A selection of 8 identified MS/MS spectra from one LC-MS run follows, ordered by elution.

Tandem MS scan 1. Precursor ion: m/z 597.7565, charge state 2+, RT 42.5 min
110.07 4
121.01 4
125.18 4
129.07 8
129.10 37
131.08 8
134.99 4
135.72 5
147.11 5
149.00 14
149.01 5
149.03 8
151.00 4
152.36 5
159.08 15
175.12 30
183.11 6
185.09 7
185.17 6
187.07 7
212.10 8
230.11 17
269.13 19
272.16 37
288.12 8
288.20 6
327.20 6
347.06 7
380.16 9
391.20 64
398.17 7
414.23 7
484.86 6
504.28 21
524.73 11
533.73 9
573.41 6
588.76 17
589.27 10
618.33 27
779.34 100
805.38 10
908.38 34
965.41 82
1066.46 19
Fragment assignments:
mz,ion
175.12,y1 +R
391.20,y3 +SE
504.28,y4 +I
618.33,y5 +N
779.34,y6 +C[+58.0055]
908.38,y7 +E
965.41,y8 +G
1066.46,y9 +T
533.73,y9++
129.07,b2 +GA
230.11,b3 +T
524.73,y9-H2O++
212.10,b3-H2O
269.13,b4-H2O
398.17,b5-H2O
588.76,parent-H2O++
131.08,int TG-CO
159.08,int TG
187.07,int GE
288.12,int TGE
Proposed sequence: GATGEC[+58.0055]NISER
Certainty: near certain, 99%
Formula: C45H75N15O21S | Precursor mass error: +0.2 ppm | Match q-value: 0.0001 | Order not shown by the fragments: G1-A2, S9-E10

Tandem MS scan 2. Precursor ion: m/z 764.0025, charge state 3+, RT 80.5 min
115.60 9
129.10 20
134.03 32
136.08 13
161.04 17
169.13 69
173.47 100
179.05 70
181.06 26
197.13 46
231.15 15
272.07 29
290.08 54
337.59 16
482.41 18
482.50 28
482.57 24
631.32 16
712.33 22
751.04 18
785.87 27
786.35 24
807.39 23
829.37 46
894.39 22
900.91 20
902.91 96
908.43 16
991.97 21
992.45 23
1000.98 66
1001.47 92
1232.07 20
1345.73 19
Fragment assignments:
mz,ion
807.39,y7
908.43,y8 +T
712.33,y13++
785.87,y14++ +F
829.37,y15++ +S
902.91,y16++ +F
1000.98,y18++ +PV
290.08,b2 +C[+58.0055]Q
129.10,y1-H2O
894.39,y16-NH3++
991.97,y18-H2O++
992.45,y18-NH3++
272.07,b2-H2O
134.03,a1
169.13,int PV-CO
197.13,int PV
1001.47,y18++ isotope
Proposed sequence: C[+58.0055]QPVFSFGNSEQTKDENSSK
Certainty: very likely, 90%
Formula: C95H144N26O38S | Precursor mass error: +0.1 ppm | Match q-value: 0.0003 | Order not shown by the fragments: C1-Q2, P3-V4, G8-Q12, K14-K20

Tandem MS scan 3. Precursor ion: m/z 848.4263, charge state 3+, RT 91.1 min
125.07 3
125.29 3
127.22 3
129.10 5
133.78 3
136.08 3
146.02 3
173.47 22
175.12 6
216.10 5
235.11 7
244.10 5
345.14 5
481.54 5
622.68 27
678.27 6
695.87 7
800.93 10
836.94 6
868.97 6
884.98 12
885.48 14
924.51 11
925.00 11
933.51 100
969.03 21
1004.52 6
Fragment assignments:
mz,ion
175.12,y1 +R
695.87,y13++
800.93,y15++ +PL
884.98,y17++ +PA
933.51,y18++ +P
969.03,y19++ +A
678.27,b6
924.51,y18-H2O++
925.00,y18-NH3++
235.11,a2
216.10,int TN
244.10,int NE
885.48,y17++ isotope
Proposed sequence: DFTNEAPPAPLPDASASPLSPHRR
Certainty: very likely, 90%
Formula: C111H171N33O36 | Precursor mass error: +0.2 ppm | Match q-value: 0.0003 | Order not shown by the fragments: D1-E5, P8-A9, P10-L11, P12-R23

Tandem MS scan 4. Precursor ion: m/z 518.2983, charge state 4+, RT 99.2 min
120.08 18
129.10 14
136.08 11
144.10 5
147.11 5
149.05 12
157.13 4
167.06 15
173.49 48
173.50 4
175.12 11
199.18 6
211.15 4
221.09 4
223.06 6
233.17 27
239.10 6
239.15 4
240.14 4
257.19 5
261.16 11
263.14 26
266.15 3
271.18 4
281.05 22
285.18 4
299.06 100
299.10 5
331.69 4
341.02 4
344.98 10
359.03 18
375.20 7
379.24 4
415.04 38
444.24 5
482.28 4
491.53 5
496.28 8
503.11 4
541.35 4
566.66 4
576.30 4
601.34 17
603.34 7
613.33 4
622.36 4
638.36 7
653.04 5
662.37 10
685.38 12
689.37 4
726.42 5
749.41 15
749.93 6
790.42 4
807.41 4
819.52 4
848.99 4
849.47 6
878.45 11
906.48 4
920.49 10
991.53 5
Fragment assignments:
mz,ion
175.12,y1 +R
662.37,y5
331.69,y5++
749.41,y6 +S
375.20,y6++
878.45,y7 +E
991.53,y8 +L
601.34,y10++ +PL
685.38,y12++ +PA
848.99,y15++ +AQK
653.04,y17+++ +FL
261.16,b2 +IF
233.17,a2
266.15,int PAP
379.24,int PAPL
120.08,imm. F
Proposed sequence: IFLAQKPAPLLESPFKDR
Certainty: near certain, 99%
Formula: C98H156N24O25 | Precursor mass error: -1.6 ppm | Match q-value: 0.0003 | Order not shown by the fragments: A4-K6, P7-A8, P9-L10, P14-D17

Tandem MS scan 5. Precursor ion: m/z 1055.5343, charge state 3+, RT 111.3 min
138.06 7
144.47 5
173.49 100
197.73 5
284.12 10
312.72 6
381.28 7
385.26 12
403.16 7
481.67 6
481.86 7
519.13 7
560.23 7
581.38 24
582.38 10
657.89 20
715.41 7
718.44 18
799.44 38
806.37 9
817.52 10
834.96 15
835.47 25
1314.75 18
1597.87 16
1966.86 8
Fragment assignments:
mz,ion
385.26,y3 +PIR
581.38,y5 +PV
718.44,y6 +H
817.52,y7 +V
1314.75,y12
657.89,y12++
715.41,y13++ +D
1597.87,y15 +PA
799.44,y15++
834.96,y16++ +A
560.23,b6-H2O
835.47,y16++ isotope
Proposed sequence: SSSSQTLTQFDSNIAPADPDTAIVHPVPIR
Certainty: very likely, 90%
Formula: C137H218N38O48 | Precursor mass error: +0.8 ppm | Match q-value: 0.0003 | Order not shown by the fragments: S1-I14, P16-A17, P19-I23, P26-V27, P28-R30

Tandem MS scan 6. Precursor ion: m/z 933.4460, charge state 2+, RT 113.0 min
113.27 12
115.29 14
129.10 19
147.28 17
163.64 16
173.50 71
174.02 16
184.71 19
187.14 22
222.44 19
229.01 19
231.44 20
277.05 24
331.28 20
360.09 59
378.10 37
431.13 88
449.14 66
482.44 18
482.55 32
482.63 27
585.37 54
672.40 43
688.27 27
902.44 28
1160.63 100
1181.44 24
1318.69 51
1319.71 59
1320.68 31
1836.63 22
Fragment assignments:
mz,ion
585.37,y5
672.40,y6 +S
1160.63,y10
1318.69,y12 +GT
277.05,b2 +C[+58.0055]D
378.10,b3 +T
449.14,b4 +A
129.10,y1-H2O
360.09,b3-H2O
431.13,b4-H2O
688.27,b7-H2O
Proposed sequence: C[+58.0055]DTAVGTPDYISPEVLK
Certainty: very likely, 90%
Formula: C81H128N18O30S | Precursor mass error: +0.5 ppm | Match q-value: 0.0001 | Order not shown by the fragments: C1-D2, G6-T7, P8-I11, P13-K17

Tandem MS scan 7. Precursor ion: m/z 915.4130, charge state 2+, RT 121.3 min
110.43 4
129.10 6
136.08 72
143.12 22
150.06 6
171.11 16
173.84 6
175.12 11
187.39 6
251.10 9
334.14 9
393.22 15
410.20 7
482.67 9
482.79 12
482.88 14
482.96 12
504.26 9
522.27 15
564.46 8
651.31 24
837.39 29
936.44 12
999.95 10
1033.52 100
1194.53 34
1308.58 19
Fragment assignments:
mz,ion
175.12,y1 +R
393.22,y3 +AF
522.27,y4 +E
651.31,y5 +E
837.39,y6 +W
1033.52,y8 +PV
1194.53,y9 +C[+58.0055]
171.11,b2 +AV
1308.58,b11
504.26,y4-H2O
143.12,a2
251.10,int YS
136.08,imm. Y
Proposed sequence: AVYSTNC[+58.0055]PVWEEAFR
Certainty: near certain, 99%
Formula: C82H116N20O26S | Precursor mass error: +1.3 ppm | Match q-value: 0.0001 | Order not shown by the fragments: A1-V2, Y3-N6, P8-V9, A13-F14

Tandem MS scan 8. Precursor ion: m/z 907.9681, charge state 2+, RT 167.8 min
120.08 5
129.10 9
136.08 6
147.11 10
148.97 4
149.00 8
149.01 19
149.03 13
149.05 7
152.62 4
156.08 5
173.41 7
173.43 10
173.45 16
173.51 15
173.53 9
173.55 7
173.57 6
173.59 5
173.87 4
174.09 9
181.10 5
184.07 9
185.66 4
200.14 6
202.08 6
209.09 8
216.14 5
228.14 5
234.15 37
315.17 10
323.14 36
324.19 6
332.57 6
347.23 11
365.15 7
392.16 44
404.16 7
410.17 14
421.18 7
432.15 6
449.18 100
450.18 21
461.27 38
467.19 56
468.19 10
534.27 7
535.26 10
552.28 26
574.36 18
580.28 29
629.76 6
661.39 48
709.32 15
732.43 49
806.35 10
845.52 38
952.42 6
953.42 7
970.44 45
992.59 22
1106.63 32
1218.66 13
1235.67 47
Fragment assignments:
mz,ion
147.11,y1 +K
234.15,y2 +S
347.23,y3 +I
461.27,y4 +N
574.36,y5 +L
661.39,y6 +S
732.43,y7 +A
845.52,y8 +L
992.59,y9 +F
1106.63,y10 +N
1235.67,y11 +E
209.09,b2 +[-17.0265]-QP
323.14,b3 +N
410.17,b4 +S
467.19,b5 +G
580.28,b6 +I
709.32,b7 +E
970.44,b9 +NF
129.10,y1-H2O
216.14,y2-H2O
392.16,b4-H2O
449.18,b5-H2O
952.42,b9-H2O
181.10,a2
552.28,a6
174.09,int NS-CO
184.07,int NS-H2O
200.14,int LN-CO
202.08,int NS
228.14,int LN
315.17,int SLN
120.08,imm. F
Proposed sequence: [-17.0265]-QPNSGIENFLASLNISK
Certainty: near certain, 99%
Formula: C80H127N21O27 | Precursor mass error: +0.3 ppm | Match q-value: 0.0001 | Order not shown by the fragments: Q1-P2

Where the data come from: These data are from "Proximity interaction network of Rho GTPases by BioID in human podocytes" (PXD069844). Material from Homo sapiens was analysed. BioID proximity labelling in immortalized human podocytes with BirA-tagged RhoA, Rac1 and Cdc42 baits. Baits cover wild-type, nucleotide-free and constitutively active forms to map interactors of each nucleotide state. Conditions of this sample: material: immortalized podocytes, streptavidin pulldown; treatment: BioID bait Cdc42; genotype: wild type. Proteolysis: trypsin. Acquisition instrument: Orbitrap Fusion.